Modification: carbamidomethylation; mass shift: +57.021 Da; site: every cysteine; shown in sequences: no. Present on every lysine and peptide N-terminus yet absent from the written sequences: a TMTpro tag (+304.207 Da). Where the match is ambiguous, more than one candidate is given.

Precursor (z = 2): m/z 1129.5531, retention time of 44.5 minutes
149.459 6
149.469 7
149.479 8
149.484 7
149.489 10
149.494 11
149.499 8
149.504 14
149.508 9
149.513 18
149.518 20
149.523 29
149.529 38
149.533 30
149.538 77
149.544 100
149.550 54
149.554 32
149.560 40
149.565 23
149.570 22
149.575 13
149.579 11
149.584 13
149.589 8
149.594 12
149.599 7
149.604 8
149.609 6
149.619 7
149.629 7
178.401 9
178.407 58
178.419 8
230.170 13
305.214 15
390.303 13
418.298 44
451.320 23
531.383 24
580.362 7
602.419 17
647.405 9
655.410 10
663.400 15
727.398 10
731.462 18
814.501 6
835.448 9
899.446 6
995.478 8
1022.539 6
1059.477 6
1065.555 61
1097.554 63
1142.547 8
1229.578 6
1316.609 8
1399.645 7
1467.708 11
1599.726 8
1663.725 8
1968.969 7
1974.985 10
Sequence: LLAEM(ox)SSFCGDM(ox)EK
Probability: 0.90
Competing matches: none in contention
Modified residues: oxidation on M5 and oxidation on M12; Formula: C83[13C]14H158N18[15N]4O32S3; Monoisotopic mass: 2257.0926 Da; Error: -0.4 ppm; Intensity explained: 27%; Species: Homo sapiens
Peak identities:
149.459 6 none
149.469 7 none
149.479 8 none
149.484 7 none
149.489 10 none
149.494 11 none
149.499 8 none
149.504 14 none
149.508 9 none
149.513 18 none
149.518 20 none
149.523 29 none
149.529 38 none
149.533 30 none
149.538 77 none
149.544 100 none
149.550 54 none
149.554 32 none
149.560 40 none
149.565 23 none
149.570 22 none
149.575 13 none
149.579 11 none
149.584 13 none
149.589 8 none
149.594 12 none
149.599 7 none
149.604 8 none
149.609 6 none
149.619 7 none
149.629 7 none
178.401 9 none
178.407 58 none
178.419 8 none
230.170 13 none
305.214 15 whole tag
390.303 13 a1
418.298 44 b1
451.320 23 y1
531.383 24 b2
580.362 7 y2
602.419 17 b3
647.405 9 none
655.410 10 none
663.400 15 y3-CH4SO
727.398 10 y3
731.462 18 b4
814.501 6 b5-CH4SO
835.448 9 y5-CH4SO
899.446 6 y5
995.478 8 y6-CH4SO
1022.539 6 none
1059.477 6 y6
1065.555 61 none
1097.554 63 p-CH4SO(2+)
1142.547 8 y7-CH4SO
1229.578 6 y8-CH4SO
1316.609 8 y9-CH4SO
1399.645 7 none
1467.708 11 b11-CH4SO
1599.726 8 none
1663.725 8 y12-CH4SO
1968.969 7 none
1974.985 10 none

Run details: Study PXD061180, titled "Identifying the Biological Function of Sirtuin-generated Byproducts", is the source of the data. Species: Homo sapiens. Conditions of this sample: strain: HCT116; material: cell lysate; extract: soluble fraction after 48-58 °C heat gradient; multiplexed treatments: water control, O-acetyl-ADP-ribose, ADP-ribose, nicotinamide, NAD, AMP (1 mM each). Proteins were proteolysed with trypsin. Data were collected with HCD fragmentation on Orbitrap Fusion Lumos.